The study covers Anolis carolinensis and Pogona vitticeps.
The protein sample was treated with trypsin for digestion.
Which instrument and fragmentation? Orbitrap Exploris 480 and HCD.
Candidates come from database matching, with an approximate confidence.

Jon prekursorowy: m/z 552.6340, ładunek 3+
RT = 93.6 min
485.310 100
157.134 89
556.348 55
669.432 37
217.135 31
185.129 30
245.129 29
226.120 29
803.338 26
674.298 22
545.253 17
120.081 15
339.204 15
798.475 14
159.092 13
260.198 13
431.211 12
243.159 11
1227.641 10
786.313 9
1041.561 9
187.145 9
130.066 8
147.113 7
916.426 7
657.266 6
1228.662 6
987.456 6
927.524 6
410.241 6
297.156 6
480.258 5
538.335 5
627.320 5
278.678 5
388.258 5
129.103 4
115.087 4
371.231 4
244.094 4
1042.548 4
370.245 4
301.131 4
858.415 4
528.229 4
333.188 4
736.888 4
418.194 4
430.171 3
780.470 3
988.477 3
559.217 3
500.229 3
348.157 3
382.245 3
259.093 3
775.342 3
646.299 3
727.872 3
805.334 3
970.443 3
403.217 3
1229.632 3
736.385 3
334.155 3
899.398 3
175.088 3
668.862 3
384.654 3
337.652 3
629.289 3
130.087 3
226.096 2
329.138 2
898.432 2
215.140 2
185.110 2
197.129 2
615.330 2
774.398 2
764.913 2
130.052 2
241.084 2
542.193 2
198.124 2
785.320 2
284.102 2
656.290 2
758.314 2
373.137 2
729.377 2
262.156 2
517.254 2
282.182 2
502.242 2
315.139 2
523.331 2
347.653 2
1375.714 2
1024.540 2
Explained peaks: 147.113 = y1 +K, 260.198 = y2 +I, 388.258 = y3 +Q, 485.310 = y4 +P, 243.159 = y4^2+, 556.348 = y5 +A, 278.678 = y5^2+, 669.432 = y6 +I, 798.475 = y7 +E, 927.524 = y8 +E, 1041.561 = y9 +N, 1227.641 = y10 +W, 736.385 = y12^2+ +PF, 185.129 = b2 +AL, 282.182 = b3 +P, 615.330 = b5 +FW, 729.377 = b6 +N, 858.415 = b7 +E, 987.456 = b8 +E, 129.103 = y1-18, 130.087 = y1-17, 370.245 = y3-18, 371.231 = y3-17, 780.470 = y7-18, 1024.540 = y9-17, 727.872 = y12-17^2+, 970.443 = b8-17, 157.134 = a2, 198.124 = int(PQ-28), 217.135 = int(PF-28), 226.120 = int(PQ), 241.084 = int(EE-18), 244.094 = int(NE), 245.129 = int(PF), 259.093 = int(EE), 297.156 = int(APQ), 301.131 = int(WN), 334.155 = int(FW), 339.204 = int(PQI), 373.137 = int(NEE), 410.241 = int(IAPQ), 430.171 = int(WNE), 431.211 = int(PFW), 545.253 = int(PFWN), 559.217 = int(WNEE), 674.298 = int(PFWNE), 803.338 = int(PFWNEE), 120.081 = imm F, 159.092 = imm W, 736.888 = y12^2+ 13C
Hits:
* ALPFWNEEIAPQIK [99%]
Molecular formula: C79H118N18O21; Theoretical neutral mass: 1654.8719 Da; Precursor error: +5.0 ppm; Explained intensity: 80%; Measured neutral mass: 1654.880 Da; Residues whose order the peaks leave open: A1-L2